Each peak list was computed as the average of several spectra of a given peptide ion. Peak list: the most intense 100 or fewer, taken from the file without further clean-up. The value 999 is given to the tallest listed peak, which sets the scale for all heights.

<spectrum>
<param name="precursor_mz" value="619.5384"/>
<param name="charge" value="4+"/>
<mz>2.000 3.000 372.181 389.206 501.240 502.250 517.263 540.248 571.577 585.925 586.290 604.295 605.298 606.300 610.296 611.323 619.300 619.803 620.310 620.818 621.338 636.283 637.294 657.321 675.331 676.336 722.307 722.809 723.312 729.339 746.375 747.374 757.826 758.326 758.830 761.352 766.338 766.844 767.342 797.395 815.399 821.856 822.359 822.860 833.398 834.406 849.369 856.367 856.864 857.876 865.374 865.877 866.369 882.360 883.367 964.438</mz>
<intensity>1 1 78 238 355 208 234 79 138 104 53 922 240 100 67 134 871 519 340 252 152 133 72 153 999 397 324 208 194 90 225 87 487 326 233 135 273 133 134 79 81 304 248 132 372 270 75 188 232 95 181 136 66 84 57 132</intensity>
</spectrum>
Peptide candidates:
#1 KPSGMPYGGSTHAGDAQSAASQVDR, probability 0.99
Modified residues: none
Elemental formula: C101H159N33O38S
Order taken from the database: K1-M5, P6-Y7, G8-A13, G14-D15, V23-R25
Assigned peaks: y3 +VDR at 389.21 | y4 +Q at 517.26 | y5 +S at 604.30 | y6 +A at 675.33 | y7 +A at 746.38 | y8 +S at 833.40 | b5 at 501.24 | b7 +PY at 761.35 | b13++ at 636.28 | b15++ +GD at 722.31 | b16++ +A at 757.83 | b17++ +Q at 821.86 | b18++ +S at 865.37 | y3-NH3 at 372.18 | y5-H2O at 586.29 | y6-H2O at 657.32 | y18-NH3++ at 849.37 | b18-H2O++ at 856.37 | b18-NH3++ at 856.86 | b5 isotope at 502.25 | y5 isotope at 605.30 | y5 2nd isotope at 606.30 | y6 isotope at 676.34 | b15++ isotope at 722.81 | b15++ 2nd isotope at 723.31 | y7 isotope at 747.37 | b16++ isotope at 758.33 | b16++ 2nd isotope at 758.83 | b17++ isotope at 822.36 | b17++ 2nd isotope at 822.86 | y8 isotope at 834.41 | b18++ isotope at 865.88 | b18++ 2nd isotope at 866.37

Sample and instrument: In terms of species, the sample is from Zea mays. Fragmentation: CID.